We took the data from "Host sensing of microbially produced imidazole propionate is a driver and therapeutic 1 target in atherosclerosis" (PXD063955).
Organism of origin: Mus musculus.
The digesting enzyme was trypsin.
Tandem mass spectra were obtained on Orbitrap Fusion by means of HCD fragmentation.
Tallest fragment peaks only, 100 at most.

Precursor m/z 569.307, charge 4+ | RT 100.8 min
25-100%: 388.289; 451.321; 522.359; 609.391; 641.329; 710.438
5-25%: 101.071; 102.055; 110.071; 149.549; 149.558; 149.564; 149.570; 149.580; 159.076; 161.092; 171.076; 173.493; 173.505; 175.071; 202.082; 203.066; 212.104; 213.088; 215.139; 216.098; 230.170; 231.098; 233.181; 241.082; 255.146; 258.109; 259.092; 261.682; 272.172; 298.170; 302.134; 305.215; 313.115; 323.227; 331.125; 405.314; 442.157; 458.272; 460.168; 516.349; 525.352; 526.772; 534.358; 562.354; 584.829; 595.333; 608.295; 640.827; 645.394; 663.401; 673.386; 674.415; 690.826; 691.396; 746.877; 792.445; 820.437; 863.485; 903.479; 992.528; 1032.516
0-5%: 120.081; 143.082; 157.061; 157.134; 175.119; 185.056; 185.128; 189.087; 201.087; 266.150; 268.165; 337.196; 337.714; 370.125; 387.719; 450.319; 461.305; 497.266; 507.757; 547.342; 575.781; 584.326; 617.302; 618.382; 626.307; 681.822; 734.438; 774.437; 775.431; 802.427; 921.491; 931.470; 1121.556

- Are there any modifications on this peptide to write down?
  Yes, the following: a TMTpro tag on K7 and a TMTpro tag on K15.

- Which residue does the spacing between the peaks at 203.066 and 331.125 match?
  The distance between the peaks is 128.059, which fits the residue mass of glutamine (Q), 128.059.

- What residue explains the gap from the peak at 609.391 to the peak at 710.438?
  A residue mass of 101.048, that of threonine (T), matches the observed gap of 101.047.

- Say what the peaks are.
  y1 = 451.321; y2 = 522.359; y2^2+ = 261.682; y3 = 609.391; y4 = 710.438; b2 = 203.066; b3 = 331.125; b4 = 460.168; b7^2+ = 575.781; b8^2+ = 626.307; b9^2+ = 690.826; b2-H2O = 185.056; b3-H2O = 313.115; b4-H2O = 442.157; b8-H2O^2+ = 617.302; b9-H2O^2+ = 681.822; a2 = 175.071; TEA internal = 302.134; EK[TMTpro]T-H2O internal = 645.394; EK[TMTpro]T internal = 663.401; EEK[TMTpro]-H2O internal = 673.386; EEK[TMTpro] internal = 691.396; K[TMTpro]TEA internal = 734.438; EEK[TMTpro]T internal = 792.445; EEEK[TMTpro] internal = 820.437; Q immonium = 101.071; E immonium = 102.055; tag ion = 305.215

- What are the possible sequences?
  - DSQEEEK[TMTpro]TEALTSAK[TMTpro] 0.99

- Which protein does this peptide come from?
  Gelsolin (Gsn, P13020), residues 712 to 726 (other genes whose proteins hold it: 1).